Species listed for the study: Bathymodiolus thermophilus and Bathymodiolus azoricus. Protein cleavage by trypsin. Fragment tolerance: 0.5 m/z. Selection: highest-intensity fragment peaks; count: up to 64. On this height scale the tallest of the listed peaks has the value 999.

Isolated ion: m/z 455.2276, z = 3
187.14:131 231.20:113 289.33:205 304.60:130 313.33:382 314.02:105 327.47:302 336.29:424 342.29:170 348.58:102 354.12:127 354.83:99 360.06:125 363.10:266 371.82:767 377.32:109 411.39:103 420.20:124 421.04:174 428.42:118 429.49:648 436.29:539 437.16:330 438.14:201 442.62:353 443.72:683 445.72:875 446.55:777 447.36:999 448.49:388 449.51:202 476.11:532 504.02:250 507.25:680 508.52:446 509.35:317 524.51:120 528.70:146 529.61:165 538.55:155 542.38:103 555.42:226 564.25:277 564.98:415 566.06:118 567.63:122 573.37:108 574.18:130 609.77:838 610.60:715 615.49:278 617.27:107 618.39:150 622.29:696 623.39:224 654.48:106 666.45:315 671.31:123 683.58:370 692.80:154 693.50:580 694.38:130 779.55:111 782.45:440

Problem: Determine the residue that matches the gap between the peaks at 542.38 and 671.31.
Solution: They sit 128.93 apart, and that matches glutamate (E) (residue mass 129.04).

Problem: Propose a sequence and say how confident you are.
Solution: KHEFEADAFAAK (confidence 0.99)

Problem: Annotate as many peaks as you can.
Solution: [(289.33, "y3"), (336.29, "b5(2+)"), (371.82, "b6(2+)"), (429.49, "b7(2+)"), (436.29, "y4"), (507.25, "y5"), (538.55, "b9(2+)"), (542.38, "b4"), (618.39, "y11(2+)"), (622.29, "y6"), (623.39, "y6 13C"), (671.31, "b5"), (693.50, "y7"), (694.38, "y7 13C")]

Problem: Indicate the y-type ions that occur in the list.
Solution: y3, y4, y5, y6, y7 and y11.

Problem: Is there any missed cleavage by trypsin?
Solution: n = 1; after K1.